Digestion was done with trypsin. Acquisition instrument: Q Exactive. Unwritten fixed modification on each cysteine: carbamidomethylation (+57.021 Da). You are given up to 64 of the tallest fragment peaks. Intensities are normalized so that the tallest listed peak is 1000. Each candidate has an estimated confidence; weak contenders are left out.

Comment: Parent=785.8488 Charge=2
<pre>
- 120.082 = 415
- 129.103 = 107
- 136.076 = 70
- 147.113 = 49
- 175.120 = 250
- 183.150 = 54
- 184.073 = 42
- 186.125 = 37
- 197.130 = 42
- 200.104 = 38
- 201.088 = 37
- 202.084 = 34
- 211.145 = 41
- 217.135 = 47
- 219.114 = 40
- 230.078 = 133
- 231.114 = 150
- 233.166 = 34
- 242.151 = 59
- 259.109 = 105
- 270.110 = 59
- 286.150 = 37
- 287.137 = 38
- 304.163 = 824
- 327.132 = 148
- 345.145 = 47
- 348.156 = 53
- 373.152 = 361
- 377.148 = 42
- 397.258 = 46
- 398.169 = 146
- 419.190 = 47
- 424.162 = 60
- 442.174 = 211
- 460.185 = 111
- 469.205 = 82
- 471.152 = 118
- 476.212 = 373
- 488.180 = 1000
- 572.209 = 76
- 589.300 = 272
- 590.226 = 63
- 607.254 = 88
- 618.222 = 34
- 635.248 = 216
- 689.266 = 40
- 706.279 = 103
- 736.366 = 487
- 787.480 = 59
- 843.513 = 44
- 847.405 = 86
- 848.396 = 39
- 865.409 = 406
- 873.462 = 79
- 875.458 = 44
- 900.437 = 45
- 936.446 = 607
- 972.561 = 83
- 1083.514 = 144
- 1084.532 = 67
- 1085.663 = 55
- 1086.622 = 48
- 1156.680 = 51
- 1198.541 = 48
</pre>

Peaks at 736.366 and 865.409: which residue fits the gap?
The two peaks differ by 129.043; this matches glutamate (E), residue mass 129.043.

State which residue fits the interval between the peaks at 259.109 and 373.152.
The peaks are 114.043 apart, matching asparagine (N) with residue mass 114.043.

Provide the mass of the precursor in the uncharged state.
1569.683 Da, the result of (m/z minus 1.00728) times 2.

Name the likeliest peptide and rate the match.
{"(pyro)-QFNDFAEFLGDER": "secure"}

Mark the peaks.
mz,ion
120.08,Imm-F
175.12,y1
201.09,int(AE)
202.08,int(ND-CO)
219.11,int(FA)
230.08,int(ND)
231.11,a2
259.11,b2
286.15,y2-H2O
287.14,y2-NH3
304.16,y2
348.16,int(FAE)
373.15,b3
377.15,int(FND)
419.19,y3
460.19,a4
471.15,b4-NH3
476.21,y4
488.18,b4
589.30,y5
607.25,a5
618.22,b5-NH3
635.25,b5
689.27,b6-NH3
736.37,y6
847.41,y7-H2O
865.41,y7
936.45,y8
1083.51,y9
1198.54,y10

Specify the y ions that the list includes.
y1, y2, y3, y4, y5, y6, y7, y8, y9 and y10.

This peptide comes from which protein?
Peptidyl-prolyl cis-trans isomerase CYP28, chloroplastic (CYP28, O65220), residues 234 to 246; it is shared, with other genes numbering 3.

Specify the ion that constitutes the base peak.
m/z: 488.180 | Ion: b4 | Description: the first 4 residues (QFND), charge 1+

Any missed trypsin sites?
No.